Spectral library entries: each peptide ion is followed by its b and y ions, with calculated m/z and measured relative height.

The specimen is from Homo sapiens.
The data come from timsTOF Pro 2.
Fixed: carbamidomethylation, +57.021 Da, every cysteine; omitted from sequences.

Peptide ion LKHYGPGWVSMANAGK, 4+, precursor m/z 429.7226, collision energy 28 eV
275.171=313 = y3
389.214=999 = y4
460.251=186 = y5
470.245=89 = b8^2+
563.296=82 = b10^2+
591.292=194 = y6
599.330=343 = b5
678.324=313 = y7
939.484=82 = b8

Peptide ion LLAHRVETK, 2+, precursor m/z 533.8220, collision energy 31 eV
227.175=193 = b2
248.160=201 = y2
377.203=701 = y3
476.271=330 = y4
632.373=226 = y5
690.441=193 = b6
769.432=556 = y6
819.484=218 = b7
840.469=999 = y7
920.531=185 = b8
953.553=572 = y8

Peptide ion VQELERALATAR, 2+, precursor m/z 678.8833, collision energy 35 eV
228.134=262 = b2
357.177=999 = b3
470.261=708 = b4
599.304=319 = b5
758.463=595 = y7
887.506=864 = y8
1000.590=510 = y9
1111.611=326 = b10
1129.632=319 = y10
1182.648=198 = b11

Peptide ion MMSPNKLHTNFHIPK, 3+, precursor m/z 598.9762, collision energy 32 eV
244.166=840 = y2
263.088=575 = b2
350.120=451 = b3
357.250=416 = y3
428.737=416 = y7^2+
497.267=106 = y8^2+
561.216=530 = b5
617.856=327 = y10^2+
651.310=195 = b11^2+
674.878=88 = y11^2+
719.840=999 = b12^2+
723.404=513 = y12^2+
755.420=177 = y6
766.920=583 = y13^2+
776.382=186 = b13^2+
802.395=486 = b7
856.468=195 = y7
939.454=97 = b8
993.526=354 = y8
1040.502=106 = b9
1106.611=88 = y9
1301.613=354 = b11
1348.748=354 = y11

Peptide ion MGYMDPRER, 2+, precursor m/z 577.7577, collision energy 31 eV
304.162=125 = y2
352.133=426 = b3
460.263=165 = y3
483.173=154 = b4
557.315=999 = y4
598.200=362 = b5
672.342=301 = y5
803.383=90 = y6
851.354=115 = b7
966.446=75 = y7
980.396=100 = b8
1023.468=90 = y8

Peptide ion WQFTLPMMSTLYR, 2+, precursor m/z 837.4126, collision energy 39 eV
315.145=329 = b2
462.214=506 = b3
563.261=557 = b4
676.345=544 = b5
770.387=253 = y6
901.427=303 = y7
998.480=999 = y8
1111.564=126 = y9
1212.612=126 = y10
1359.680=658 = y11
1487.739=367 = y12